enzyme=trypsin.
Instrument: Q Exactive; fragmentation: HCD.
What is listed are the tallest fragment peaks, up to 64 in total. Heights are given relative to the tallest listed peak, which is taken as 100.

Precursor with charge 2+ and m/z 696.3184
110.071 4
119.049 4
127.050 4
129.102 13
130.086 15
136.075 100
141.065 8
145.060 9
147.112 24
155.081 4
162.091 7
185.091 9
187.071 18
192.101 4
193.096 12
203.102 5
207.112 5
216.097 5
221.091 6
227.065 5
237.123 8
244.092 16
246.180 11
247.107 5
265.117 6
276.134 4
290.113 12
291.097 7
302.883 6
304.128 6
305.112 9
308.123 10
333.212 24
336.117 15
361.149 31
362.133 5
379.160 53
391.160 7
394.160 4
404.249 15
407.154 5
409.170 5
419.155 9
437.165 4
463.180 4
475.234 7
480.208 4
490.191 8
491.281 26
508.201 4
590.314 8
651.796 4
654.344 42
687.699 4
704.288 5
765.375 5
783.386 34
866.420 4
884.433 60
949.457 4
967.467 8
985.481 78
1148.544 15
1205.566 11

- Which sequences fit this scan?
  AN(deam)GYTTEYSASVK (95%)

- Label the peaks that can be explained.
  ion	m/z
y1+	147.112
y2+	246.180
y3+	333.212
y4+	404.249
y5+	491.281
y6+	654.344
y7+	783.386
y8+	884.433
y9+	985.481
y10+	1148.544
y11+	1205.566
b2+	187.071
b3+	244.092
b4+	407.154
b5+	508.201
y1-H2O+	129.102
y1-NH3+	130.086
y7-H2O+	765.375
y8-H2O+	866.420
y9-H2O+	967.467
y12-H2O++	651.796
b3-NH3+	227.065
b5-H2O+	490.191
a3+	216.097
a4+	379.160
a5+	480.208
internal TT-H2O	185.091
internal GY-CO	193.096
internal TT	203.102
internal GY	221.091
internal YT-CO	237.123
internal YT-H2O	247.107
internal YT	265.117
internal N(deam)GY	336.117
internal TEY	394.160
internal YSAS	409.170
internal N(deam)GYT	437.165
Y immonium	136.075